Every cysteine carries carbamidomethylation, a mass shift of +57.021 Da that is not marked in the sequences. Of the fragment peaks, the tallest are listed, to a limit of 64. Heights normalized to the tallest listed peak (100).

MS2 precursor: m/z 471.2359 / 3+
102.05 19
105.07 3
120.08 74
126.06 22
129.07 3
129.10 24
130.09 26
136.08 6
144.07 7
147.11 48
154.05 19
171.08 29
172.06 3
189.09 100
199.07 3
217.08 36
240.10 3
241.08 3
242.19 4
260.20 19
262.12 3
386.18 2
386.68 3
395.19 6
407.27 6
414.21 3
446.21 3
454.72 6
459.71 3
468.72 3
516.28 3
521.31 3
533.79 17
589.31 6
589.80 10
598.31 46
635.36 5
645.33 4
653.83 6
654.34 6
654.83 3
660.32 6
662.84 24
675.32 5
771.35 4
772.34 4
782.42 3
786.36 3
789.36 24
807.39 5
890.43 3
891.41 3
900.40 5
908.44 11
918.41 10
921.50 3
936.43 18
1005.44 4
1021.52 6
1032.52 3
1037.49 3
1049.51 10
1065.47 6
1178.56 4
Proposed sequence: SEEQRFNNFLK
ID confidence: very high, 99%
Formula: C62H94N18O20
Monoisotopic mass: 1410.6892 Da
Precursor mass error: -2.3 ppm
Protein: X-ray repair cross-complementing protein 5 (XRCC5, P13010)
Protein positions: 650-660
Precursor neutral mass: 1410.686 Da
Specificity: one end was not made by the enzyme
Stretches of unproven order: Q4-R5
Assignments: {"102.05": "imm. E", "120.08": "imm. F", "129.10": "y1-H2O", "130.09": "y1-NH3", "147.11": "y1", "189.09": "a2", "199.07": "b2-H2O", "217.08": "b2", "242.19": "y2-H2O", "260.20": "y2", "262.12": "int(FN)", "407.27": "y3", "414.21": "int(EQR)", "521.31": "y4", "533.79": "y8++", "589.31": "y9-H2O++", "589.80": "y9-NH3++", "598.31": "y9++", "635.36": "y5", "653.83": "y10-H2O++", "654.34": "y10-H2O++ isotope", "662.84": "y10++", "782.42": "y6", "921.50": "y7-NH3", "1005.44": "b8"}

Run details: Sample from Homo sapiens. Sample details: strain: HEK293T; material: cells, anti-FLAG immunoprecipitate (DVL3 gel band); genotype: FLAG-DVL3 overexpression; treatment: Aurora A co-expression; extract: unenriched digest. The proteins were cleaved with trypsin. Fragment spectra were generated by HCD and measured on LTQ Orbitrap Elite.